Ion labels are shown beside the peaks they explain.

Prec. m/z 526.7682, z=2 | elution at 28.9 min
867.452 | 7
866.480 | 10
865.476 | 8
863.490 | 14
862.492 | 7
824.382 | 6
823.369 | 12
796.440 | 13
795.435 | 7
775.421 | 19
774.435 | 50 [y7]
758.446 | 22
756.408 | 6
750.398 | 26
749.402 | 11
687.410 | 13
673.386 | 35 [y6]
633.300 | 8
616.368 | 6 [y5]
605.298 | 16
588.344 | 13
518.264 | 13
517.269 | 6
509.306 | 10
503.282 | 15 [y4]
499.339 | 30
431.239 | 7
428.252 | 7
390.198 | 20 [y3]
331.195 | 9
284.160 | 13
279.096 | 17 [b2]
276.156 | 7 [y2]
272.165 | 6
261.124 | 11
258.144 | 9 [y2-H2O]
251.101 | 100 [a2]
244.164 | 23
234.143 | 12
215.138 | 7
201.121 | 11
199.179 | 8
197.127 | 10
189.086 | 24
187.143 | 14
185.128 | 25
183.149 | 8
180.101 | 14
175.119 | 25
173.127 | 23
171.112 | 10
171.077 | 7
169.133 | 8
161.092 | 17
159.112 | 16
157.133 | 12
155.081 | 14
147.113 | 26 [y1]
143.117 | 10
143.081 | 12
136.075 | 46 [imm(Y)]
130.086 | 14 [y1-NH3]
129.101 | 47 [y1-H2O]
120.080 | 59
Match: DYTGIINEK - 0.99
Calculated mass: 1051.5186 Da
Precursor mass error: +3.1 ppm
Explained intensity: 36%
Stretches of unproven order: D1-Y2

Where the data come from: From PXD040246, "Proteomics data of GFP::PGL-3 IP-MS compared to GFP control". Sampled organism(s): Caenorhabditis elegans. The sample: material: embryos; treatment: heat stress (26 °C); extract: GFP-Trap immunoprecipitation. Protease: trypsin. The instrument was Orbitrap Exploris 480, and the fragmentation method was HCD.